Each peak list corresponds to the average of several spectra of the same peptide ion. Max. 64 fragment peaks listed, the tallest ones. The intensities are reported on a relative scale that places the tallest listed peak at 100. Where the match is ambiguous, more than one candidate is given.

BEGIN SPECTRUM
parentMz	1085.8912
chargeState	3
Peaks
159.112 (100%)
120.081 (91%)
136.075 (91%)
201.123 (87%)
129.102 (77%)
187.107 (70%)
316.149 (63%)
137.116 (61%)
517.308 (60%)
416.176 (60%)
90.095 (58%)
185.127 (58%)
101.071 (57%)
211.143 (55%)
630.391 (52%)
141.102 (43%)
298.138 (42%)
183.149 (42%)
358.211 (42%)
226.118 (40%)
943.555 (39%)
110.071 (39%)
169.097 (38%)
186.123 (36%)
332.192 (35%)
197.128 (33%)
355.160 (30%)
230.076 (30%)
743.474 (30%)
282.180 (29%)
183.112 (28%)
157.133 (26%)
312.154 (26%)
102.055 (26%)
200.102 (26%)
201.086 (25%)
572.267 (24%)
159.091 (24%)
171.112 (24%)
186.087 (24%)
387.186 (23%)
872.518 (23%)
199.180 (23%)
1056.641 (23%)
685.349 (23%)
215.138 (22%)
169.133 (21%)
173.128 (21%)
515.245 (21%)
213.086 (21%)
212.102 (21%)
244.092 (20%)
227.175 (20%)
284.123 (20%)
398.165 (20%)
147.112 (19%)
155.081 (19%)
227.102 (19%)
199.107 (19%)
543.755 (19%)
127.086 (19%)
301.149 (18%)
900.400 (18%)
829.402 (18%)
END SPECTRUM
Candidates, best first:
* SVNDVKADEQILDIGDASAQELAEILK[Carboxymethyl]NAK	highly likely, 90%
Formula: C138H231N37O53
Calculated monoisotopic mass: 3254.6518 Da
Share of listed intensity explained: 30%
Organism: Escherichia coli
Fragment ions:
ion	m/z
imm(Q)	101.07
imm(E)	102.06
y1-18	129.10
y1	147.11
a2	159.11
b2-18	169.10
b2	187.11
y2-17	201.12
int(GDA)	244.09
b3-17	284.12
b3	301.15
y3	332.19
b4-18	398.17
b4	416.18
b5	515.25
b10^2	543.76
b8	829.40

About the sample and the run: Sampled organism(s): Escherichia coli. Fragmentation = HCD.